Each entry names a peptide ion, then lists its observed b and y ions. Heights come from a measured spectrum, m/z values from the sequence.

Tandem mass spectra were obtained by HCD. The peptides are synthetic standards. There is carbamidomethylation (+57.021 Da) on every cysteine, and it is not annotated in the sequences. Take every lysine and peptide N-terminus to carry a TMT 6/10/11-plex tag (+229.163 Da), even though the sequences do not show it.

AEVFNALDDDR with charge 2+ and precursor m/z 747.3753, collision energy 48
175.1190 100 [y1]
290.1459 91 [y2]
301.2073 38 [b1]
405.1729 24 [y3]
430.2499 87 [b2]
520.1998 3 [y4]
529.3184 40 [b3]
633.2839 1 [y5]
676.3867 20 [b4]
704.3210 3 [y6]
790.4297 16 [b5]
818.3639 1 [y7]
861.4668 3 [b6]
965.4323 1 [y8]

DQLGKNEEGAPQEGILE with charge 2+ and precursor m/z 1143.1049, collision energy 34
148.0604 4 [y1]
261.1445 22 [y2]
345.1971 56 [b1]
473.2557 28 [b2]
560.2926 3 [y5]
586.3398 18 [b3]
643.3613 7 [b4]
686.8773 39 [b8^2+]
715.3880 53 [b9^2+]
750.9066 100 [b10^2+]
785.4039 20 [y7]
799.4329 12 [b11^2+]
856.4411 1 [y8]
863.4622 40 [b12^2+]
927.9835 42 [b13^2+]
956.4943 81 [b14^2+]
1000.6191 9 [b5]
1013.0363 28 [b15^2+]
1069.5784 11 [b16^2+]
1114.6621 7 [b6]
1243.7047 7 [b7]
1372.7473 9 [b8]
1429.7687 13 [b9]
1500.8058 23 [b10]
1699.8700 1 [y14]

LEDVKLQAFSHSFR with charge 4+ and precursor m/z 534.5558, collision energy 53
175.1190 46 [y1]
273.6428 7 [y4^2+]
317.1588 1 [y5^2+]
322.1874 12 [y2]
343.2543 42 [b1]
409.2194 36 [y3]
472.2969 25 [b2]
522.3287 68 [b5^2+]
546.2783 13 [y4]
578.8707 10 [b6^2+]
587.3238 100 [b3]
633.3104 13 [y5]
642.9000 8 [b7^2+]
686.3922 11 [b4]
780.3787 3 [y6]
851.4158 2 [y7]

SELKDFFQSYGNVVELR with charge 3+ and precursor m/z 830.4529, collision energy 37
175.1190 58 [y1]
288.2030 69 [y2]
317.2022 17 [b1]
417.2456 8 [y3]
446.2448 37 [b2]
458.7970 10 [b4^2+]
516.3140 100 [y4]
559.3289 16 [b3]
589.8447 27 [b6^2+]
615.3824 7 [y5]
663.3789 26 [b7^2+]
727.4082 27 [b8^2+]
729.4254 5 [y6]
770.9242 17 [b9^2+]
786.4468 18 [y7]
852.4559 6 [b10^2+]
880.9666 13 [b11^2+]
937.9881 27 [b12^2+]
949.5101 20 [y8]
966.0148 3 [y14^2+]
987.5223 4 [b13^2+]
1022.5569 6 [y15^2+]
1031.6138 10 [b5]
1036.5422 30 [y9]
1158.1199 4 [b16^2+]
1164.6007 14 [y10]
1311.6692 13 [y11]
1458.7375 30 [y12]
1573.7645 9 [y13]

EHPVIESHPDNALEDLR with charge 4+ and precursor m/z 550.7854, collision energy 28
175.1190 6 [y1]
248.6395 9 [b2^2+]
288.2030 100 [y2]
297.1659 6 [b3^2+]
346.7001 27 [b4^2+]
359.2128 15 [b1]
386.8750 1 [b8^3+]
403.2421 10 [b5^2+]
457.5682 19 [b10^3+]
467.7634 7 [b6^2+]
495.5826 16 [b11^3+]
496.2717 96 [b2]
511.2794 6 [b7^2+]
519.2616 31 [b12^3+]
521.7618 48 [y9^2+]
532.2725 15 [y4]
556.9563 3 [b13^3+]
568.9565 55 [y15^3+]
579.8089 10 [b8^2+]
590.2913 1 [y10^2+]
599.9705 6 [b14^3+]
633.8073 9 [y11^2+]
638.3128 24 [b15^3+]
645.3566 13 [y5]
685.8488 1 [b10^2+]
692.3929 4 [b4]
698.3286 7 [y12^2+]
716.3937 7 [y6]
742.8702 9 [b11^2+]
754.8706 48 [y13^2+]
778.3887 30 [b12^2+]
804.4048 10 [y14^2+]
830.4366 13 [y7]
834.9308 7 [b13^2+]
852.9312 4 [y15^2+]
899.4521 1 [b14^2+]
934.5195 3 [b6]
945.4636 7 [y8]
1021.5516 6 [b7]
1042.5164 18 [y9]

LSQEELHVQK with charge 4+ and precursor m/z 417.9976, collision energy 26
285.1867 20 [y5^3+]
302.2050 12 [y3^2+]
343.2543 4 [b1]
370.7345 68 [y4^2+]
376.2757 72 [y1]
413.9013 7 [y8^3+]
427.2765 72 [y5^2+]
430.2863 75 [b2]
491.7978 99 [y6^2+]
504.3343 100 [y2]
556.3191 89 [y7^2+]
558.3448 18 [b3]
603.4027 61 [y3]
620.3484 21 [y8^2+]
740.4617 9 [y4]
816.4301 10 [b5]

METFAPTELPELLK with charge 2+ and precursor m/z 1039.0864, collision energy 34
361.2107 22 [b1]
376.2757 48 [y1]
489.3598 24 [y2]
490.2533 35 [b2]
591.3010 37 [b3]
602.4438 23 [y3]
670.4053 1 [y10^2+]
731.4865 2 [y4]
738.3694 59 [b4]
809.4065 100 [b5]
828.5392 75 [y5]
906.4592 2 [b6]
941.6233 16 [y6]
1007.5070 6 [b7]
1070.6659 5 [y7]
1136.5496 22 [b8]
1171.7135 3 [y8]
1249.6335 25 [b9]
1268.7664 53 [y9]
1339.8035 13 [y10]
1475.7290 4 [b11]
1486.8718 4 [y11]
1587.9196 4 [y12]
1701.8971 1 [b13]
1716.9622 2 [y13]

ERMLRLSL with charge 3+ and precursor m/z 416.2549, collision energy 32
132.1019 91 [y1]
219.1339 62 [y2]
244.6632 3 [y4^2+]
258.1606 100 [b2^2+]
323.6808 16 [b3^2+]
359.2128 44 [b1]
366.7255 6 [y6^2+]
380.2229 38 [b4^2+]
444.7760 47 [y7^2+]
458.2734 19 [b5^2+]
488.3191 47 [y4]
514.8154 9 [b6^2+]
515.3139 9 [b2]
558.3315 12 [b7^2+]
601.4032 44 [y5]
732.4437 44 [y6]

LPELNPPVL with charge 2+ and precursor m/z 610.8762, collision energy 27
328.2231 5 [y3]
343.2543 5 [b1]
425.2758 83 [y4]
539.3188 2 [y5]
569.3496 5 [b3]
682.4337 9 [b4]
796.4766 100 [b5]
893.5294 1 [b6]

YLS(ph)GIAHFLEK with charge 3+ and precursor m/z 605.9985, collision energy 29
376.2757 29 [y1]
383.2390 3 [y4^2+]
393.2336 4 [b1]
451.7685 50 [y5^2+]
487.2870 18 [y6^2+]
505.3183 56 [y2]
506.3176 18 [b2]
526.2624 25 [b7^2+]
572.3398 11 [y8^2+]
599.7966 12 [b8^2+]
618.4024 100 [y3]
656.3386 4 [b9^2+]
765.4708 68 [y4]
843.4215 6 [b5]
902.5297 5 [y5]
914.4586 9 [b6]